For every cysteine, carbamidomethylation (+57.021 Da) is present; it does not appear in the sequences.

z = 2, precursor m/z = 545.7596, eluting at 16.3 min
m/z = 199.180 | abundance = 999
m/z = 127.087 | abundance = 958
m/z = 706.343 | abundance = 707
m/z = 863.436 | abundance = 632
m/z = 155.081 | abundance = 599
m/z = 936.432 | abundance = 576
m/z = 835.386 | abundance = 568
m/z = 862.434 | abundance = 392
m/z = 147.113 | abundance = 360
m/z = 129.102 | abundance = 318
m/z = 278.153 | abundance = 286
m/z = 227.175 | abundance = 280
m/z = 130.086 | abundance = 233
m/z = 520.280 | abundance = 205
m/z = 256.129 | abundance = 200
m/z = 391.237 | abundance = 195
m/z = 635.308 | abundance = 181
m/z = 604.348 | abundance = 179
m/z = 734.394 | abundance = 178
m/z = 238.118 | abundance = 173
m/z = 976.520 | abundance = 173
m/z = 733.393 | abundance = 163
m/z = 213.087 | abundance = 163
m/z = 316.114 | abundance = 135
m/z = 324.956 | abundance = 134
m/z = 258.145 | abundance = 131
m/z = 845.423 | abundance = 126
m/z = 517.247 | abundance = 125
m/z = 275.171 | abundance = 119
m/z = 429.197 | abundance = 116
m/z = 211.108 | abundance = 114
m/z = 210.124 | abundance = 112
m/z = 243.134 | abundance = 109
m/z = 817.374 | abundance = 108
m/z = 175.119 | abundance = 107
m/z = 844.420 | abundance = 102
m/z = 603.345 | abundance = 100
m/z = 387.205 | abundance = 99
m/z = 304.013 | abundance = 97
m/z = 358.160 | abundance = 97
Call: GPTEADELMK, probability 99%
Mass error: +3.1 ppm | Matched intensity: 59% | Cleavages seen: 9 of 9 | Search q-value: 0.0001
Peak labels: {"127.087": "a2", "706.343": "y6", "155.081": "b2", "936.432": "y8", "835.386": "y7", "147.113": "y1", "129.102": "y1-18", "278.153": "y2", "130.086": "y1-17", "520.280": "y4", "256.129": "b3", "391.237": "y3", "635.308": "y5", "238.118": "b3-18", "316.114": "internal EAD", "517.247": "y9^2", "429.197": "internal ADEL", "243.134": "internal EL", "817.374": "y7-18", "358.160": "internal DEL"}

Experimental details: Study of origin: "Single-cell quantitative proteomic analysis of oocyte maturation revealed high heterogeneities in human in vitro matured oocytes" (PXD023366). Source species: Homo sapiens. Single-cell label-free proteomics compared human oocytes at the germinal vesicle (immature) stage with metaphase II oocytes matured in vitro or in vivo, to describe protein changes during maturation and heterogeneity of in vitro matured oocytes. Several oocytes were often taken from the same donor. Sample conditions: material: oocyte (single cell); time: metaphase II; treatment: in vitro maturation. Protein digestion was performed with trypsin. Mass spectrometer: Q Exactive HF. Fragmentation method: HCD.